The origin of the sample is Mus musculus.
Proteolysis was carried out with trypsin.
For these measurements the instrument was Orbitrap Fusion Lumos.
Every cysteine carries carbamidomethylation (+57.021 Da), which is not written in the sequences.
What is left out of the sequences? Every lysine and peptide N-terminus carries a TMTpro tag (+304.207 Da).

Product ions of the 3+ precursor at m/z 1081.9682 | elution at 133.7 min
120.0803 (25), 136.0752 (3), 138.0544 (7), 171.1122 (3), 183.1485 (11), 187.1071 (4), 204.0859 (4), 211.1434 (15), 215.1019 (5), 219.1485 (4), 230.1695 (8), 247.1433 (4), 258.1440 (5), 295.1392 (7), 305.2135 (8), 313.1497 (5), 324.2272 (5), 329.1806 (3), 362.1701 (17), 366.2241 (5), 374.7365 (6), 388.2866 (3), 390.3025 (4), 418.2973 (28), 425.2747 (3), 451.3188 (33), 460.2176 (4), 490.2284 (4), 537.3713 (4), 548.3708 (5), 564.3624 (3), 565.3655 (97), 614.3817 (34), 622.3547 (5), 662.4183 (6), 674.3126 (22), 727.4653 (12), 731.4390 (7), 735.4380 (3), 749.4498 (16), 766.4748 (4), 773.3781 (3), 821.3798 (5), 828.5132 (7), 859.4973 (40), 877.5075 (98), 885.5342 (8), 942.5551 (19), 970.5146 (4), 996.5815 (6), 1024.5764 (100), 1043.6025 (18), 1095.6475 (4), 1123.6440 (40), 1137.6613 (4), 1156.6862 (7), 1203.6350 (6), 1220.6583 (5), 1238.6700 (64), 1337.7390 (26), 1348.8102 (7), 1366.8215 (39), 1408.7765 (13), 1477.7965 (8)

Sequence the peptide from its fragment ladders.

Since the precursor at m/z 1081.9682 has charge 3+, its neutral mass is 3242.883 Da.

y ladder (C-terminus first), start = water + proton (19.018):
y1 451.3188: +432.3010 = K(+304.21)
y2 614.3817: +163.0629 = Y
y3 727.4653: +113.0836 = L/I
y4 828.5132: +101.0479 = T
y5 885.5342: +57.0210 = G
y6 942.5551: +57.0209 = G
y7 1043.6025: +101.0474 = T
y8 1156.6862: +113.0837 = L/I
y10 1366.8215: +210.1353 = possibly L/I + P
Last y ion to whole peptide (MH+): 1877.07 = residues left unassigned

b ions: N-terminus first, starting mass one proton (1.007):
b1 418.2973: +417.2900 = L/I with the terminal +304.21
b2 565.3655: +147.0682 = F
b3 662.4183: +97.0528 = P
b4 749.4498: +87.0315 = S
b5 877.5075: +128.0577 = Q
b6 1024.5764: +147.0689 = F
b7 1123.6440: +99.0676 = V
b8 1238.6700: +115.0260 = D
b9 1337.7390: +99.0690 = V
b10 1408.7765: +71.0375 = A

Across the two ladders, b 1408.7765 to the complement of y 1366.8215: 469.30 = residues left unassigned

The steps fix LFPSQFVDVA[gap 469.30][gap 210.1353]LTGGTLYK, where a mass stands for residues that they leave open. Mass does not tell L from I, so L stands for either.

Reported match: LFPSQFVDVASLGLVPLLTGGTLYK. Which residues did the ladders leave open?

469.30: SLGLV, 469.290 by calculation
210.1353: PL, 210.137 by calculation
Total: 3242.882 Da calculated, 3242.883 Da from the precursor.

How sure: 99%
Ion assignments: immonium F 120.0803 | immonium Y 136.0752 | VA internal 171.1122 | PL-CO internal 183.1485 | VD-CO internal 187.1071 | PL internal 211.1434 | VD internal 215.1019 | FV-CO internal 219.1485 | FV internal 247.1433 | VAS internal 258.1440 | PSQ-H2O internal 295.1392 | whole tag 305.2135 | PSQ internal 313.1497 | PLL internal 324.2272 | ASLG internal 329.1806 | FVD internal 362.1701 | a1+ 390.3025 | b1+ 418.2973 | PLLT internal 425.2747 | y1+ 451.3188 | FPSQ internal 460.2176 | QFVD internal 490.2284 | a2+ 537.3713 | b2+ 565.3655 | y2+ 614.3817 | b3+ 662.4183 | PSQFVD internal 674.3126 | y3+ 727.4653 | b4-H2O+ 731.4390 | b4+ 749.4498 | y4+ 828.5132 | b5-H2O+ 859.4973 | b5+ 877.5075 | y5+ 885.5342 | y6+ 942.5551 | a6+ 996.5815 | b6+ 1024.5764 | y7+ 1043.6025 | a7+ 1095.6475 | b7+ 1123.6440 | y8+ 1156.6862 | b8-H2O+ 1220.6583 | b8+ 1238.6700 | b9+ 1337.7390 | y10-H2O+ 1348.8102 | y10+ 1366.8215 | b10+ 1408.7765 | b11-H2O+ 1477.7965